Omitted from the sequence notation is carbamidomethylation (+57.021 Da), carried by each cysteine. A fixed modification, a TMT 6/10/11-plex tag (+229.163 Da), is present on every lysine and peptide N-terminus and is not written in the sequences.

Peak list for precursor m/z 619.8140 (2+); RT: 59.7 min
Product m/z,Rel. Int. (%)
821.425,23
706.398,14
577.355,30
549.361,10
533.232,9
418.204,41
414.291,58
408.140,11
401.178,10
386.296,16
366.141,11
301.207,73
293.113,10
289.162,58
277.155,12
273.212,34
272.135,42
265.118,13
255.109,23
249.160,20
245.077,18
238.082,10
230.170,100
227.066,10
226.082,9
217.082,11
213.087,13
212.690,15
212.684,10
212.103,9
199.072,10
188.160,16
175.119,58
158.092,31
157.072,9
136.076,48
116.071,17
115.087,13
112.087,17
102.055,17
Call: ALYEDENR [0.99]
Formula: C50[13C]4H84N13[15N]O19; Monoisotopic mass: 1237.6142 Da; Bonds covered: 7 of 7; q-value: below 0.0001; Precursor neutral mass: 1237.613 Da
Interpreted peaks: 230.170: tag ion; 301.207: b1; 175.119: y1; 289.162: y2; 414.291: b2; 136.076: Y immonium; 272.135: y2-NH3; 418.204: y3; 273.212: a1; 158.092: y1-NH3; 577.355: b3; 821.425: b5; 249.160: LY-CO internal; 245.077: ED internal; 102.055: E immonium; 112.087: R-NH3 immonium; 386.296: a2; 706.398: b4; 265.118: YE-CO internal; 277.155: LY internal; 217.082: ED-CO internal; 408.140: YED internal; 293.113: YE internal; 227.066: ED-H2O internal; 549.361: a3; 401.178: y3-NH3; 533.232: y4

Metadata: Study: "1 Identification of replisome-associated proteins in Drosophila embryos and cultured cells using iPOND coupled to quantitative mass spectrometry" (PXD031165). Origin (species): Drosophila melanogaster. The sample: material: whole embryos; time: 3-5 h after egg laying (post-MZT); extract: iPOND streptavidin pull-down of EdU-labelled nascent chromatin; multiplexed conditions: EdU pulse and thymidine chase replicates. The proteins were cleaved with trypsin. The spectra were recorded with HCD fragmentation.